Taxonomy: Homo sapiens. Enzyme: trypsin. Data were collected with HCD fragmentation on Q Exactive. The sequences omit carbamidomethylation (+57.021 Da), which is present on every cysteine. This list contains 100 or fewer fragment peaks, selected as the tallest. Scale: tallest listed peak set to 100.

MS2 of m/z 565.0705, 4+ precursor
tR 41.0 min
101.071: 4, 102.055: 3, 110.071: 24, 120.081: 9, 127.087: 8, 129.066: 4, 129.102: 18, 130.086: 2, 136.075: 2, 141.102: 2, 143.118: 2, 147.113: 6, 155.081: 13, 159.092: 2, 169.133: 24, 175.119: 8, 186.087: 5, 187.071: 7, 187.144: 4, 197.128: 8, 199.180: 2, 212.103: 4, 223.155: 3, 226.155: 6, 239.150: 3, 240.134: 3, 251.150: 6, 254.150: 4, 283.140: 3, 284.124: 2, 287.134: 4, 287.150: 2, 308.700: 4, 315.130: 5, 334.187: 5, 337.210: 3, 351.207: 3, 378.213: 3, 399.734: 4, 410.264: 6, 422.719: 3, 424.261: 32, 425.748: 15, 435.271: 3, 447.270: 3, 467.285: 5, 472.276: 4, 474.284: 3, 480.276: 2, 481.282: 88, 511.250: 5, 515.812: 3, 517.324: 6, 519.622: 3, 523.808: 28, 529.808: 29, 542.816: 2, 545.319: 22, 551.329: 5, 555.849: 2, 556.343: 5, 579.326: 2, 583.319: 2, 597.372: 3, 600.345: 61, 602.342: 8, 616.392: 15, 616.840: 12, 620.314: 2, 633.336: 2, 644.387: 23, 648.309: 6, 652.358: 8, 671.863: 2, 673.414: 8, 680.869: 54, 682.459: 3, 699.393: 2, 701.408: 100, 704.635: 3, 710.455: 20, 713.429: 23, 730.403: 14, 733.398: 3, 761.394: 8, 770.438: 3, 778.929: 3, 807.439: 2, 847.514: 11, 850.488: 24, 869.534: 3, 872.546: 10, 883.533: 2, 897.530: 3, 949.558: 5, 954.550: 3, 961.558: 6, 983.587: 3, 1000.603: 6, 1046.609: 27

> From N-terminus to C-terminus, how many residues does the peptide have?
The peptide is 22 residues long.

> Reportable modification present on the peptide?
Nope.

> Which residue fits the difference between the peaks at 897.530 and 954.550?
The distance between the peaks is 57.020, which fits the residue mass of glycine (G), 57.021.

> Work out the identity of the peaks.
y1 +R 175.119, y5 600.345, y6 +L 713.429, y7 +H 850.488, y7++ 425.748, y8 +V 949.558, y9 +P 1046.609, y9++ 523.808, y11++ +GE 616.840, y12++ +A 652.358, y13++ +G 680.869, y14++ +V 730.403, y15++ +P 778.929, y15+++ 519.622, y16++ +G 807.439, b4 474.284, b5 +A 545.319, b6 +V 644.387, b7 +G 701.408, b7++ 351.207, b8++ +P 399.734, b9 +V 897.530, b10 +G 954.550, y5-NH3 583.319, y10-H2O++ 579.326, y13-H2O++ 671.863, b2-NH3 287.150, a5 517.324, a6 616.392, a7 673.414, a9 869.534, int GP-CO 127.087, int GA 129.066, int GP 155.081, int PV-CO 169.133, int GAG 186.087, int GE 187.071, int PV 197.128, int HL-CO 223.155, int HL 251.150, int VGP 254.150, int GEP 284.124, int GAGE 315.130, int PVH 334.187, int PVHL 447.270, int PVGAGE 511.250, imm(Q) 101.071, imm(E) 102.055, imm(H) 110.071, imm(F) 120.081

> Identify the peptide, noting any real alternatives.
FRVAAVGPVGAGEPVHLPQTVR
Assignment confidence: very strong

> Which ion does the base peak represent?
The peak at m/z 701.408 is b7: the first 7 residues (FRVAAVG), charge 1+.

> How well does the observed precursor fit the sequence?
The calculated m/z is 565.0696, so the error is +1.7 ppm.

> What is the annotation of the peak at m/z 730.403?
Assignment for m/z 730.403: y14++, i.e. the last 14 residues (VGAGEPVHLPQTVR), charge 2+.